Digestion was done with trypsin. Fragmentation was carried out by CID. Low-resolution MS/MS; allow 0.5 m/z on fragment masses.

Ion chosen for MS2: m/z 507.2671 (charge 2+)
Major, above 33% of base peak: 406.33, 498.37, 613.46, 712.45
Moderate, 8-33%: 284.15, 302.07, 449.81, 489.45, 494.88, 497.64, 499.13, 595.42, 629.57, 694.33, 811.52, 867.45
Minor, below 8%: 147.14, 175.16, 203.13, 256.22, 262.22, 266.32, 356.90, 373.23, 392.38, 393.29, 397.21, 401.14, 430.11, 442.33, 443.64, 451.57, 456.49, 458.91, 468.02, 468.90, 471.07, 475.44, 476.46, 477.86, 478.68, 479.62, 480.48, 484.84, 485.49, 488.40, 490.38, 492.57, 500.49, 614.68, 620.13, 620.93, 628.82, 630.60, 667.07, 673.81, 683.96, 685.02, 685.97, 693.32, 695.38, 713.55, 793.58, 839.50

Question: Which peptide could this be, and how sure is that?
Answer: DSVVDTIHK [almost certain, 99%]

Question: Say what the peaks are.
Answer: 147.14 (y1); 397.21 (y3); 613.46 (y5); 712.45 (y6); 811.52 (y7); 406.33 (y7(2+)); 449.81 (y8(2+)); 203.13 (b2); 302.07 (b3); 867.45 (b8); 595.42 (y5-H2O); 694.33 (y6-H2O); 175.16 (a2); 839.50 (a8); 284.15 (b3-H2O or y2); 713.55 (y6+i)

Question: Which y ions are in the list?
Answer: y1, y3, y5, y6, y7 and y8.

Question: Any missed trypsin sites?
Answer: No site was missed.